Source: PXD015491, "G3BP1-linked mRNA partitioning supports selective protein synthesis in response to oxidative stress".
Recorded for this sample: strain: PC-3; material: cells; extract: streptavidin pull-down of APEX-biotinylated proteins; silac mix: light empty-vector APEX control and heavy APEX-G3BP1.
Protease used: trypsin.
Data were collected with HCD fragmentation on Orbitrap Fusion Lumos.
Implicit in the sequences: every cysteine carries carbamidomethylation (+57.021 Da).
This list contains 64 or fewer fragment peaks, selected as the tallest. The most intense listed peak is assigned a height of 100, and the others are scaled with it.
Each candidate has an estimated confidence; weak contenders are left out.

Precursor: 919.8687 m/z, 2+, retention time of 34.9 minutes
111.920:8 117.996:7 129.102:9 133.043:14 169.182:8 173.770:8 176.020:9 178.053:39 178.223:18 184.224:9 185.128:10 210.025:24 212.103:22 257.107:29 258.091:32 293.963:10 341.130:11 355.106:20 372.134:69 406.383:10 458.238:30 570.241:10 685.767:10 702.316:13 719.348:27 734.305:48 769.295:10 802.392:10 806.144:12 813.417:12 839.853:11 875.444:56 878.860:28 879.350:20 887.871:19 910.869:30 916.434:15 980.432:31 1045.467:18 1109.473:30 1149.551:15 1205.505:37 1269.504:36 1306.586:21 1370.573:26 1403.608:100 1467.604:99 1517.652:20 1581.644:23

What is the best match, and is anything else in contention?
CPNPTCENM(ox)NFSWR(+10) 0.99

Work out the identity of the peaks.
185.128 (y1), 458.238 (y3), 719.348 (y5), 980.432 (y7), 1109.473 (y8), 1269.504 (y9), 1467.604 (y11), 734.305 (y11 2+), 1581.644 (y12), 839.853 (y13 2+), 258.091 (b2), 372.134 (b3), 570.241 (b5), 702.316 (y5-NH3), 802.392 (y6-CH4SO), 916.434 (y7-CH4SO), 1045.467 (y8-CH4SO), 1205.505 (y9-CH4SO), 1403.608 (y11-CH4SO), 1517.652 (y12-CH4SO), 355.106 (b3-NH3), 133.043 (a1), 887.871 (precursor-CH4SO 2+), 910.869 (precursor-H2O 2+), 212.103 (internal-PN)